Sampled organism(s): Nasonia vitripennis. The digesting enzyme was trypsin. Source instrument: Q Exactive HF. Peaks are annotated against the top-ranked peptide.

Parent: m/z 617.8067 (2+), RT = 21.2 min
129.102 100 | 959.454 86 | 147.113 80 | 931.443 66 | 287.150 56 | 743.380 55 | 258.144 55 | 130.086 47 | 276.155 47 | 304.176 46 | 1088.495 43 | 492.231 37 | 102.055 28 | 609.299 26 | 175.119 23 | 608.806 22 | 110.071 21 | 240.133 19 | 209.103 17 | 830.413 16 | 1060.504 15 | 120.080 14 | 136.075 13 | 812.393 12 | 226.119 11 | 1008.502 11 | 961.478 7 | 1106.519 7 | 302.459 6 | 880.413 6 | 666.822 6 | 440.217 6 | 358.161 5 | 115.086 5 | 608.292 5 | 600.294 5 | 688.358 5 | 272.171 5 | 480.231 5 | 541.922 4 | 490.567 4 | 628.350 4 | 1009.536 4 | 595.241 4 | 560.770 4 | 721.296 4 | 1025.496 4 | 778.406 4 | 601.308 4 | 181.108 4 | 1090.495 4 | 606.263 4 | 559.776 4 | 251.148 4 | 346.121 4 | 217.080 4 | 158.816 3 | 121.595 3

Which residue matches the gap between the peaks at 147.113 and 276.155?
The gap equals 129.042 and corresponds to glutamate (E), which has a residue mass of 129.043.

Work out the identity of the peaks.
{"147.113": "y1", "276.155": "y2", "492.231": "y4", "721.296": "y6", "304.176": "b2", "628.350": "b5", "743.380": "b6", "830.413": "b7", "959.454": "b8", "480.231": "b8^2+", "1088.495": "b9", "129.102": "y1-18", "130.086": "y1-17", "258.144": "y2-18", "287.150": "b2-17", "1060.504": "a9", "217.080": "int(SE)", "346.121": "int(SEE)", "102.055": "immonium E", "120.080": "immonium F"}

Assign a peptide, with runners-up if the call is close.
FRPLNDSEEK (99%)

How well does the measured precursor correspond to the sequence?
Taking 617.8068 as the calculated m/z, the error equals -0.1 ppm.

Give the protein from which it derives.
Kinesin-like protein (A0A7M7TDY1), residues 23 to 32; number of other genes with the same peptide: 8.

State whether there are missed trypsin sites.
None.

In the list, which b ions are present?
b2, b5, b6, b7, b8 and b9.